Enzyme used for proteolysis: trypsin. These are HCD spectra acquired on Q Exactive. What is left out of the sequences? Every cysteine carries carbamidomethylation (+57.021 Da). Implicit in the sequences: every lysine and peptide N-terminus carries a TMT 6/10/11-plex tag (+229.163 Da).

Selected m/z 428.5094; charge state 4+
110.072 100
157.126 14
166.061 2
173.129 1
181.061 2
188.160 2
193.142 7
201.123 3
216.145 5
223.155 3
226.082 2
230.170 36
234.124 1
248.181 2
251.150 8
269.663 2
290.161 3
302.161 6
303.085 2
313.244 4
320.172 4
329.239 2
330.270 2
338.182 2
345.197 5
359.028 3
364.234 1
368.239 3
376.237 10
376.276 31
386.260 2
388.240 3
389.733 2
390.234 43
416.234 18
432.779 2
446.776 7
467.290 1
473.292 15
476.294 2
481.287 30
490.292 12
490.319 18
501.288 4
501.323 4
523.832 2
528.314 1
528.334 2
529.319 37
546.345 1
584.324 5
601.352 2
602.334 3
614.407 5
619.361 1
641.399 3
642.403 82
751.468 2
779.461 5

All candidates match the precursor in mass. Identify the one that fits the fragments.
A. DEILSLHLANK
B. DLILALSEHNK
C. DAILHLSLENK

C fits best. Tally of matched b and y ions: 3 for A, 3 for B and 11 for C.

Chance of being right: 0.99
What each peak is:
376.276 y1 +K
490.319 y2 +N
619.361 y3 +E
345.197 b1 +D
416.234 b2 +A
529.319 b3 +I
642.403 b4 +L
779.461 b5 +H
390.234 b5(2+)
446.776 b6(2+) +L
490.292 b7(2+) +S
473.292 y2-NH3
601.352 y3-H2O
602.334 y3-NH3
481.287 b7-H2O(2+)
388.240 a2
501.323 a3
614.407 a4
751.468 a5
173.129 int. LS-CO
201.123 int. LS
223.155 int. LH-CO
251.150 int. LH
320.172 int. HLS-H2O
338.182 int. HLS
364.234 int. ILH
110.072 imm(H)
230.170 intact tag